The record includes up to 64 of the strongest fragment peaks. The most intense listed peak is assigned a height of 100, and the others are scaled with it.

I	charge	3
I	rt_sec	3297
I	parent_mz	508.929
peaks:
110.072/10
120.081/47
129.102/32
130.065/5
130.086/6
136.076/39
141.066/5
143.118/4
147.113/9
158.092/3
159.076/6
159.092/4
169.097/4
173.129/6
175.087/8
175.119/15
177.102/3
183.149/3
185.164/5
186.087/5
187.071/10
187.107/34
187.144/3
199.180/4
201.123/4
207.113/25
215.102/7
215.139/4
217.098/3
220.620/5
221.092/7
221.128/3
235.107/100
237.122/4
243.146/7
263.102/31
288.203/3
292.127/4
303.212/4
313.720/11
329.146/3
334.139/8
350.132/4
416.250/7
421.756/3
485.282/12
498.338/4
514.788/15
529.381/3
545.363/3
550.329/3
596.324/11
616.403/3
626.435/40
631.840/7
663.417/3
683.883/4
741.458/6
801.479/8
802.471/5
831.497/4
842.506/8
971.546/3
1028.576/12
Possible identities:
1. DFAYGETDPLIRK 0.99
Modifications: none; Order not shown by the fragments: D1-F2
What each peak is:
m/z 120.081: imm. F
m/z 129.102: y1-H2O
m/z 130.086: y1-NH3
m/z 136.076: imm. Y
m/z 147.113: y1
m/z 159.076: internal-GE-CO
m/z 187.071: internal-GE
m/z 221.092: internal-YG
m/z 235.107: a2
m/z 263.102: b2
m/z 292.127: internal-AYG
m/z 303.212: y2
m/z 313.720: y5^2+
m/z 334.139: b3
m/z 350.132: internal-YGE
m/z 421.756: y7^2+
m/z 514.788: y9^2+
m/z 529.381: y4
m/z 596.324: y10^2+
m/z 626.435: y5
m/z 631.840: y11^2+
m/z 741.458: y6
m/z 842.506: y7
m/z 971.546: y8
m/z 1028.576: y9

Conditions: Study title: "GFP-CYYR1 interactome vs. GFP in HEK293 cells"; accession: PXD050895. Origin (species): Homo sapiens. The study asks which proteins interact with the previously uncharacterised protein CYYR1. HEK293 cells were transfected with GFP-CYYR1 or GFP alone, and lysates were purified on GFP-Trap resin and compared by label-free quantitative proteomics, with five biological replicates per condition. The proteins underwent trypsin digestion. Mass spectrometer Q Exactive HF-X, fragmentation HCD.